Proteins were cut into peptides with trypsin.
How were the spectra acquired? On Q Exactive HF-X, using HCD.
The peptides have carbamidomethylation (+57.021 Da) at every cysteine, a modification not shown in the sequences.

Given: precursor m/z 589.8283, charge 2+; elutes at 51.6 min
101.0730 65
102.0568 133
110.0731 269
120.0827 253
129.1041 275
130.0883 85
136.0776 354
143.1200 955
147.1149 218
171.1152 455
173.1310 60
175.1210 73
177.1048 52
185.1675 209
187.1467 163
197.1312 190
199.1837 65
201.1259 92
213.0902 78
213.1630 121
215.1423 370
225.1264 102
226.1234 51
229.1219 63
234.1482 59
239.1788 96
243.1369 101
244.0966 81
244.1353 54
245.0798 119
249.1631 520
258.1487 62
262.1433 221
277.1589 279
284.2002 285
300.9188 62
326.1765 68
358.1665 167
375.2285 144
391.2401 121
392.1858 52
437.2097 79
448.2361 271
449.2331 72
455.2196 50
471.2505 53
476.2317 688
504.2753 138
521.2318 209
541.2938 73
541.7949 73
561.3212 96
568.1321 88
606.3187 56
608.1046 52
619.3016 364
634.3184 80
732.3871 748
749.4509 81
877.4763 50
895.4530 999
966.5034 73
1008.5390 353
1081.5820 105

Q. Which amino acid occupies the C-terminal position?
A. Lysine, written K.

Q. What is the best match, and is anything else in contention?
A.
1. GIIYIDEIDK 0.99

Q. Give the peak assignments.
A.
| m/z | ion |
|---|---|
| 102.0568 | imm E |
| 129.1041 | y1-18 |
| 130.0883 | y1-17 |
| 136.0776 | imm Y |
| 143.1200 | a2 |
| 147.1149 | y1 |
| 171.1152 | b2 |
| 201.1259 | internal ID-28 |
| 215.1423 | internal EI-28 |
| 225.1264 | internal EI-18 |
| 229.1219 | internal ID |
| 243.1369 | internal EI |
| 244.1353 | y2-18 |
| 245.0798 | internal DE |
| 249.1631 | internal IY-28 |
| 262.1433 | y2 |
| 277.1589 | internal IY |
| 284.2002 | b3 |
| 358.1665 | internal IDE |
| 375.2285 | y3 |
| 392.1858 | internal YID |
| 471.2505 | internal IDEI |
| 504.2753 | y4 |
| 521.2318 | internal YIDE |
| 561.3212 | y9^2 |
| 619.3016 | y5 |
| 732.3871 | y6 |
| 895.4530 | y7 |
| 1008.5390 | y8 |

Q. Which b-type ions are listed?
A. b2 and b3.

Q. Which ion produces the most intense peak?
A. The ion at m/z 895.4530 is y7, corresponding to the last 7 residues (YIDEIDK), charge 1+.